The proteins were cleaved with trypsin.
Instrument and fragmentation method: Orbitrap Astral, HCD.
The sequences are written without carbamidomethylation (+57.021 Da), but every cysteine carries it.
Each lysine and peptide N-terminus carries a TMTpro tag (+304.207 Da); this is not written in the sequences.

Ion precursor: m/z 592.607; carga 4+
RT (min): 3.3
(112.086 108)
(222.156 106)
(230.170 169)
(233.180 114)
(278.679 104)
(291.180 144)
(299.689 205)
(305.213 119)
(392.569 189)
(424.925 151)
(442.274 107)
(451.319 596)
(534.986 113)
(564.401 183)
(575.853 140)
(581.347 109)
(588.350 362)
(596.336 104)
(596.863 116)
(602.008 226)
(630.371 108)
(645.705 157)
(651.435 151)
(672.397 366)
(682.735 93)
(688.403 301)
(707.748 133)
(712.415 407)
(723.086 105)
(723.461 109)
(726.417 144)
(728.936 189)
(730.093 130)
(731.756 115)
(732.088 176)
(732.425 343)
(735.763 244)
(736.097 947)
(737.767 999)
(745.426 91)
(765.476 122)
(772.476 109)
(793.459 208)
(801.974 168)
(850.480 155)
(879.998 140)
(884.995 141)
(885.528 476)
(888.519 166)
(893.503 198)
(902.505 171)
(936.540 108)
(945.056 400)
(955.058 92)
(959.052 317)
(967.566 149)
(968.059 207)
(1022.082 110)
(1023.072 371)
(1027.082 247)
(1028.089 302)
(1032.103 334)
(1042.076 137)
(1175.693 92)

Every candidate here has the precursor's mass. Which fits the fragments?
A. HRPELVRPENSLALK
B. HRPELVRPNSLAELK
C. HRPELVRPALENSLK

C: HRPELVRPALENSLK. Count the b and y ions that match: 12 for A, 12 for B and 16 for C.

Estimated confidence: confident
Assignments:
112.086 → immonium R-17
291.180 → b2-17^2
299.689 → b2^2
305.213 → intact tag
442.274 → b1
451.319 → y1
534.986 → b11^3
564.401 → y2
581.347 → b2-17
588.350 → y8^2
596.863 → b7^2
602.008 → b13^3
651.435 → y3
672.397 → b9-17^2
728.936 → b10-17^2
765.476 → y4
772.476 → y11^2
793.459 → b11-17^2
801.974 → b11^2
850.480 → b12-17^2
885.528 → y13^2
893.503 → b13-18^2
902.505 → b13^2
955.058 → y14-17^2
959.052 → b14^2
1175.693 → y8